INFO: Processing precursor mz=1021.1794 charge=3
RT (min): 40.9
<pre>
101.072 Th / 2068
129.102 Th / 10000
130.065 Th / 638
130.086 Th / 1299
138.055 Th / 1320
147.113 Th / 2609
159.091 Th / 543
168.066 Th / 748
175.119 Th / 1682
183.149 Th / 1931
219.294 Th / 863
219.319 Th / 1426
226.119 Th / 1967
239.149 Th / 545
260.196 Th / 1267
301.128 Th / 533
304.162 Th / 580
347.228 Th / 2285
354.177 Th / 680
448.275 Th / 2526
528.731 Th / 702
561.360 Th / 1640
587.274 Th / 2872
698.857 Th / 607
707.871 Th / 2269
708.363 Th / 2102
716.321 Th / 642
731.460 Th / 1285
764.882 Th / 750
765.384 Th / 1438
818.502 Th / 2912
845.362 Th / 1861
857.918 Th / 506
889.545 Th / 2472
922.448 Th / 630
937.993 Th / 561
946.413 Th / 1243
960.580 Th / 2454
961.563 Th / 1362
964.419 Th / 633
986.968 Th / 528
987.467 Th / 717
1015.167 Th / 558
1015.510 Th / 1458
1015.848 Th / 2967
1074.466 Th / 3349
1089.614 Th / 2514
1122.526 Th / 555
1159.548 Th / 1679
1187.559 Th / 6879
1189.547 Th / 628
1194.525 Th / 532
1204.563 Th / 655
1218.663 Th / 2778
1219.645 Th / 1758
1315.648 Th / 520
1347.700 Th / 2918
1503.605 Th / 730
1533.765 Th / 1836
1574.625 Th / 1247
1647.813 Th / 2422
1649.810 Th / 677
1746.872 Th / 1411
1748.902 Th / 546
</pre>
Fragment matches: {"129.102": "y1-H2O", "1187.559": "b10", "1074.466": "b9", "1015.848": "prec-NH3(3+) M+1", "1347.700": "y13", "818.502": "y8", "587.274": "b5", "1218.663": "y12", "147.113": "y1", "448.275": "y4", "1089.614": "y11", "889.545": "y9", "960.580": "y10", "1647.813": "y15", "347.228": "y3", "707.871": "b12(2+)", "101.072": "Q immonium", "845.362": "b7", "1533.765": "y14", "561.360": "y5", "1015.510": "prec-NH3(3+)", "1746.872": "y16", "130.086": "y1-NH3", "731.460": "y7", "260.196": "y2", "946.413": "b8", "764.882": "b13(2+)", "987.467": "b16(2+) M+1", "528.731": "b9-H2O(2+)", "716.321": "b6", "922.448": "b15(2+)", "698.857": "b12-H2O(2+)", "937.993": "y17(2+)", "1015.167": "prec-H2O(3+)", "1122.526": "b19(2+)", "239.149": "b2-NH3", "159.091": "W immonium", "301.128": "internal NW", "986.968": "b16(2+)", "1315.648": "b11", "857.918": "b14(2+)"}
Interpretation: VRESDEETQIKVNWEEEAASGLLTSLK, probability 0.99
Modifications: none | Calculated mass: 3060.5251 Da | Intensity explained: 75% | Bonds covered: 21 of 26 | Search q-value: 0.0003 | Protein: Apolipoprotein B-100 (APOB, P04114) | Organism: Homo sapiens

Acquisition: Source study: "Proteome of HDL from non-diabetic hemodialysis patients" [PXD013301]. Organism(s): Homo sapiens. Sample conditions: material: HDL from plasma; clinical group: hemodialysis, non-diabetic. Proteolysis was carried out with trypsin. Recorded on Q Exactive.